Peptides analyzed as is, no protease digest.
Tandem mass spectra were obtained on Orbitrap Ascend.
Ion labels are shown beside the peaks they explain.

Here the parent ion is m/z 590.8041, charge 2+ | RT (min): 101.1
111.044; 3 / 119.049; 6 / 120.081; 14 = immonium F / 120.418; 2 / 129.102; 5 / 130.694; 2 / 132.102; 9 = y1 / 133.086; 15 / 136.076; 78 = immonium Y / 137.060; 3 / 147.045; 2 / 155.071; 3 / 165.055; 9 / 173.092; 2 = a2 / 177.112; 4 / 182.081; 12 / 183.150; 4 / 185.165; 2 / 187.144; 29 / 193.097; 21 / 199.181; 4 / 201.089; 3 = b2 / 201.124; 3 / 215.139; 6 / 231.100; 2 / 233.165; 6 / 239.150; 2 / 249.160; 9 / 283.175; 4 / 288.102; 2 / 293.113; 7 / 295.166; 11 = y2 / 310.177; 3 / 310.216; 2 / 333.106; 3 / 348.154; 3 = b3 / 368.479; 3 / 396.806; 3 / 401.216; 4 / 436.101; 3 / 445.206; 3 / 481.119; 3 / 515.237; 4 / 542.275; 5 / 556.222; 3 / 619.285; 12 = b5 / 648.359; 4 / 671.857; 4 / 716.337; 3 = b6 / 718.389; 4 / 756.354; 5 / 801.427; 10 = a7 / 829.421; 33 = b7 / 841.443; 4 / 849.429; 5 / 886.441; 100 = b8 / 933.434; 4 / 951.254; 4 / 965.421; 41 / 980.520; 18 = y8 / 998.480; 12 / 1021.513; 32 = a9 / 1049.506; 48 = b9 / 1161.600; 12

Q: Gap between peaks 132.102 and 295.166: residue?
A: Observed 163.064, residue mass 163.063, matched to tyrosine (Y).

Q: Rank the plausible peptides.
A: AEFRDPLGYI
Match confidence: firm, 99%

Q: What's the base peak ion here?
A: The signal at m/z 886.441 is annotated b8: the first 8 residues (AEFRDPLG), charge 1+.

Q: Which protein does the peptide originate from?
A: Lysine-specific demethylase 5C (KDM5C, P41229), residues 22 to 31.

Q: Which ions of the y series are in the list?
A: y1, y2 and y8.

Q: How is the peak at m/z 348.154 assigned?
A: mz=348.154; ion=b3; description=the first 3 residues (AEF), charge 1+